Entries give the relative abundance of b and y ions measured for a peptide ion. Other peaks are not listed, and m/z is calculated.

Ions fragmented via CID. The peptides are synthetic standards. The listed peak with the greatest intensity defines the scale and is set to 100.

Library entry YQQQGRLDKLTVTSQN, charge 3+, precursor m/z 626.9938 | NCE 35
261.119:2% (y2)
292.129:9% (b2)
348.151:3% (y3)
381.188:1% (b6²⁺)
420.188:2% (b3)
437.730:1% (b7²⁺)
449.199:7% (y4)
495.244:3% (b8²⁺)
503.264:1% (y9²⁺)
548.246:5% (b4)
548.267:5% (y5)
559.291:4% (b9²⁺)
559.806:4% (y10²⁺)
605.268:2% (b5)
615.833:38% (b10²⁺)
637.857:1% (y11²⁺)
649.315:2% (y6)
666.357:9% (b11²⁺)
666.367:9% (y12²⁺)
715.891:25% (b12²⁺)
730.397:5% (y13²⁺)
761.369:1% (b6)
762.399:2% (y7)
766.415:23% (b13²⁺)
794.426:17% (y14²⁺)
809.931:17% (b14²⁺)
858.455:2% (y15²⁺)
873.960:80% (b15²⁺)
874.453:100% (b7)
890.494:1% (y8)
989.480:4% (b8)
1005.521:1% (y9)
1117.575:1% (b9)
1118.605:1% (y10)
1230.659:1% (b10)
1430.775:1% (b12)

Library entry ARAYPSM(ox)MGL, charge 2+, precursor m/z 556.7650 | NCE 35
189.123:10% (y2)
228.146:3% (b2)
280.153:1% (b5²⁺)
299.183:2% (b3)
320.164:17% (y3)
397.187:6% (b7²⁺)
462.246:100% (b4)
467.199:5% (y4)
491.218:83% (b9²⁺)
521.246:2% (y9²⁺)
559.299:1% (b5)
646.331:5% (b6)
651.284:75% (y6)
793.366:40% (b7)
814.347:2% (y7)
885.384:4% (y8)
924.407:23% (b8)
981.428:9% (b9)

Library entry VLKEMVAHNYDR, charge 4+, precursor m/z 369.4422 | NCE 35
145.577:1% (y2²⁺)
171.131:1% (b3²⁺)
175.119:3% (y1)
213.160:2% (b2)
227.108:1% (y3²⁺)
235.442:1% (y5³⁺)
235.652:1% (b4²⁺)
259.121:1% (y6³⁺)
284.130:2% (y4²⁺)
290.146:2% (y2)
292.144:3% (y7³⁺)
301.173:1% (b5²⁺)
303.506:2% (b8³⁺)
335.824:1% (y8³⁺)
341.255:3% (b3)
341.520:3% (b9³⁺)
378.838:1% (y9³⁺)
386.225:1% (b7²⁺)
388.178:10% (y6²⁺)
395.874:1% (b10³⁺)
421.536:38% (y10³⁺)
437.712:9% (y7²⁺)
453.209:7% (y3)
459.231:100% (y11³⁺)
470.297:1% (b4)
503.232:3% (y8²⁺)
511.776:1% (b9²⁺)
567.753:7% (y9²⁺)
593.308:1% (b10²⁺)
601.338:2% (b5)
700.406:1% (b6)
704.311:1% (y5)
771.443:1% (b7)
775.348:1% (y6)

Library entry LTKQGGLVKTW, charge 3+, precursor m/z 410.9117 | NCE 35
172.121:1% (b3²⁺)
205.097:7% (y1)
215.139:9% (b2)
217.624:1% (y3²⁺)
264.661:1% (b5²⁺)
267.158:6% (y4²⁺)
293.171:1% (b6²⁺)
306.145:4% (y2)
323.700:2% (y5²⁺)
343.234:1% (b3)
349.713:4% (b7²⁺)
352.211:19% (y6²⁺)
380.721:2% (y7²⁺)
399.248:22% (b8²⁺)
434.240:7% (y3)
444.751:1% (y8²⁺)
463.295:1% (b9²⁺)
471.293:1% (b4)
508.798:54% (y9²⁺)
513.819:11% (b10²⁺)
528.314:1% (b5)
533.308:19% (y4)
559.322:100% (y10²⁺)
585.336:4% (b6)
646.392:2% (y5)
698.420:2% (b7)
703.414:1% (y6)
760.435:1% (y7)
797.488:1% (b8)
888.494:1% (y8)

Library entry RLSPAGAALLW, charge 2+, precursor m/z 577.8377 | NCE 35
205.097:15% (y1)
263.161:1% (b5²⁺)
270.192:1% (b2)
291.672:1% (b6²⁺)
318.181:22% (y2)
327.190:1% (b7²⁺)
357.224:4% (b3)
362.709:7% (b8²⁺)
419.251:52% (b9²⁺)
431.265:4% (y3)
454.277:1% (b4)
475.793:100% (b10²⁺)
502.302:10% (y4)
525.314:2% (b5)
582.336:1% (b6)
630.361:1% (y6)
653.373:14% (b7)
701.398:1% (y7)
724.410:17% (b8)
798.451:4% (y8)
837.494:55% (b9)
885.483:1% (y9)
950.578:58% (b10)
998.567:1% (y10)

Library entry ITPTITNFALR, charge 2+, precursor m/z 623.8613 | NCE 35
175.119:1% (y1)
215.139:1% (b2)
288.203:1% (y2)
310.679:1% (y5²⁺)
312.192:1% (b3)
359.240:1% (y3)
413.239:1% (b4)
417.745:1% (y7²⁺)
468.269:1% (y8²⁺)
506.309:1% (y4)
516.795:100% (y9²⁺)
526.324:2% (b5)
567.319:2% (y10²⁺)
620.352:1% (y5)
721.399:5% (y6)
741.414:1% (b7)
834.483:1% (y7)
888.483:1% (b8)
935.531:1% (y8)
959.520:1% (b9)
1032.584:7% (y9)
1072.604:1% (b10)
1133.631:1% (y10)

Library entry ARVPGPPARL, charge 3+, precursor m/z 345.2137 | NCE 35
132.102:1% (y1)
144.605:1% (y2²⁺)
164.111:1% (b3²⁺)
180.124:1% (y3²⁺)
212.637:1% (b4²⁺)
228.650:1% (y4²⁺)
241.148:3% (b5²⁺)
277.176:30% (y5²⁺)
288.203:1% (y2)
289.674:84% (b6²⁺)
305.687:1% (y6²⁺)
327.214:2% (b3)
338.200:4% (b7²⁺)
354.214:2% (y7²⁺)
359.240:3% (y3)
373.719:1% (b8²⁺)
403.748:1% (y8²⁺)
424.267:1% (b4)
451.770:2% (b9²⁺)
456.293:100% (y4)
481.288:63% (b5)
553.346:2% (y5)
578.341:1% (b6)
610.367:1% (y6)
806.488:1% (y8)